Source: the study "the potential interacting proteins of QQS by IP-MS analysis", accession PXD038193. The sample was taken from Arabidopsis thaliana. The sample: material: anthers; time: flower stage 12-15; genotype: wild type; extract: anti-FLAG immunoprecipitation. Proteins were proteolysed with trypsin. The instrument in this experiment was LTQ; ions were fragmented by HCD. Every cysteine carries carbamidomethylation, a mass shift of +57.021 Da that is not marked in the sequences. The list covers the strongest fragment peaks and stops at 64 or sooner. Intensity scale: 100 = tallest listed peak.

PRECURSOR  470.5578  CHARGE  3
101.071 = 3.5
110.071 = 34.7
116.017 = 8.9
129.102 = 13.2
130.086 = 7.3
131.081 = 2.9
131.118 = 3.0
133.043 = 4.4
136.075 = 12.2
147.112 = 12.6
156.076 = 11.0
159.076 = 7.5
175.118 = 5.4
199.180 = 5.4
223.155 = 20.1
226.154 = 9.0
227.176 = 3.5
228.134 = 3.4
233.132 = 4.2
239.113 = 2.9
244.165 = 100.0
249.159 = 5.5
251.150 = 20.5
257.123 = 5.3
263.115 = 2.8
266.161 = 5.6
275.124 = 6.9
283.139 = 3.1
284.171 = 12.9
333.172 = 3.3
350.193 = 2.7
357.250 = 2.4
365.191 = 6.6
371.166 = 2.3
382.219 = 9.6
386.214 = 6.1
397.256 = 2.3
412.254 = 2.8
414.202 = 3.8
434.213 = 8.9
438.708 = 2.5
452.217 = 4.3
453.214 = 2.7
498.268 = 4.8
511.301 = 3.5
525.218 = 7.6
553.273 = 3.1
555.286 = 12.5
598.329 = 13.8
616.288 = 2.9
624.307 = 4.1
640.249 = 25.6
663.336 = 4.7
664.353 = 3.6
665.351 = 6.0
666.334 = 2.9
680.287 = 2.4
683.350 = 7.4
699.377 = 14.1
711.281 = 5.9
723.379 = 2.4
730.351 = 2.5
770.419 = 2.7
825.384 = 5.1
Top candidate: HIGGCDATSNLHK
Estimated probability: 0.99
Error: -0.1 ppm; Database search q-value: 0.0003; From protein: Glutaredoxin-C2 (GRXC2, Q9FNE2); Position in protein: 76-88; Species: Arabidopsis thaliana; Neutral mass: 1408.652 Da; Termini: one end was not made by the enzyme; Order not shown by the fragments: H1-I2
Assignments:
mz,ion
147.11,y1
284.17,y2
397.26,y3
511.30,y4
598.33,y5
699.38,y6
350.19,y6^2
770.42,y7
251.15,b2
365.19,b4
525.22,b5
263.12,b5^2
640.25,b6
711.28,b7
129.10,y1-18
130.09,y1-17
266.16,y2-18
223.16,a2
228.13,internal-IGG
110.07,imm(H)
133.04,imm(C(cam))